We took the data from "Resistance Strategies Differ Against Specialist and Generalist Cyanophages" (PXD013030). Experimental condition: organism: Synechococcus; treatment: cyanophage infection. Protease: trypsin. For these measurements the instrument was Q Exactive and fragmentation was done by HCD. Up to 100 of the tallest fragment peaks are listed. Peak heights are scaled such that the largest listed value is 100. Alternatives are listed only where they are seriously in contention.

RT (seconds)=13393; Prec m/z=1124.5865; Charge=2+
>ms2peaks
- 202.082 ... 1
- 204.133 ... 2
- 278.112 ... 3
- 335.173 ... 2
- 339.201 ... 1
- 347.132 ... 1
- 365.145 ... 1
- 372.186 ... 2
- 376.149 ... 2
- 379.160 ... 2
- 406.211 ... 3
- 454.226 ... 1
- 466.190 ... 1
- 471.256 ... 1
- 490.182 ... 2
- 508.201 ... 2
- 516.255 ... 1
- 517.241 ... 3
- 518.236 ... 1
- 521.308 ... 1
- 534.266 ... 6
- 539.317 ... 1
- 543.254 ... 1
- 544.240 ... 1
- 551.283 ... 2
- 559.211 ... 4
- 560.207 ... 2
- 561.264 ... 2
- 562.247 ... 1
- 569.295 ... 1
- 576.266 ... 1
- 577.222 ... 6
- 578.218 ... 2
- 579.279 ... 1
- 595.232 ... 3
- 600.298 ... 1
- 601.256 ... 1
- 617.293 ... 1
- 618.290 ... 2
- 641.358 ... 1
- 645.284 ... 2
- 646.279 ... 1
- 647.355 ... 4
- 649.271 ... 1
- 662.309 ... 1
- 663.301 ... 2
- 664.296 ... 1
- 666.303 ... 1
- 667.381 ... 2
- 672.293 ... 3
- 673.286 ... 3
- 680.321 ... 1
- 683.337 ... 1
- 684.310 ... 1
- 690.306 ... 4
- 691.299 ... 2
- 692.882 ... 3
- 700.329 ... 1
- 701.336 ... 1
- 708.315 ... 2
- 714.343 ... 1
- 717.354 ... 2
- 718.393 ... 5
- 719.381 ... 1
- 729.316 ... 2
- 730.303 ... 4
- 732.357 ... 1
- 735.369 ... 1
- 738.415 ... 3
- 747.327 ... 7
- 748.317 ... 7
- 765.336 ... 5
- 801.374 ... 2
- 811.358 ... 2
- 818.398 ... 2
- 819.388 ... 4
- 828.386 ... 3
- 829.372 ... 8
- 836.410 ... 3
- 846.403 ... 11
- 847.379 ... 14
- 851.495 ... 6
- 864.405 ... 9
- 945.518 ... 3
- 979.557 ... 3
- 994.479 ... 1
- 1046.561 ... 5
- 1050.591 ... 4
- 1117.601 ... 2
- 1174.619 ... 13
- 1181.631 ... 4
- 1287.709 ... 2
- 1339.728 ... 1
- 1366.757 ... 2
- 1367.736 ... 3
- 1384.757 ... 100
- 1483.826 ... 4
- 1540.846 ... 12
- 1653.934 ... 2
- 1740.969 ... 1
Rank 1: ETYNSLGVPIGATVQAIQAMK[Carbamidomethyl]
Confidence: 50%
Alternative assignments: ETYNSLGVPIGATVQAIQAM[Carbamidomethyl]K (25%); other (25%)
Precursor neutral mass: 2247.158 Da
Identified fragments for the leading candidate: int. NS = 202.08 | y1 = 204.13 | int. YN = 278.11 | y2 = 335.17 | int. PIGA = 339.20 | int. YNS-H2O = 347.13 | int. YNS = 365.15 | int. NSLG = 372.19 | b3-H2O = 376.15 | int. TYN = 379.16 | y3 = 406.21 | int. TYNS = 466.19 | b4 = 508.20 | y4-H2O = 516.26 | y4-NH3 = 517.24 | y4 = 534.27 | int. PIGATV = 539.32 | b5-H2O = 577.22 | b5 = 595.23 | y5 = 647.36 | a6 = 680.32 | b6-H2O = 690.31 | b6-NH3 = 691.30 | y13 2+ = 692.88 | b6 = 708.32 | y6 = 718.39 | b7-H2O = 747.33 | b7-NH3 = 748.32 | b7 = 765.34 | a8 = 836.41 | b8-H2O = 846.40 | b8-NH3 = 847.38 | b8 = 864.41 | y8 = 945.52 | y9 = 1046.56 | y10 = 1117.60 | y11 = 1174.62 | y12 = 1287.71 | y13-H2O = 1366.76 | y13-NH3 = 1367.74 | y13 = 1384.76 | y14 = 1483.83 | y15 = 1540.85 | y16 = 1653.93 | y17 = 1740.97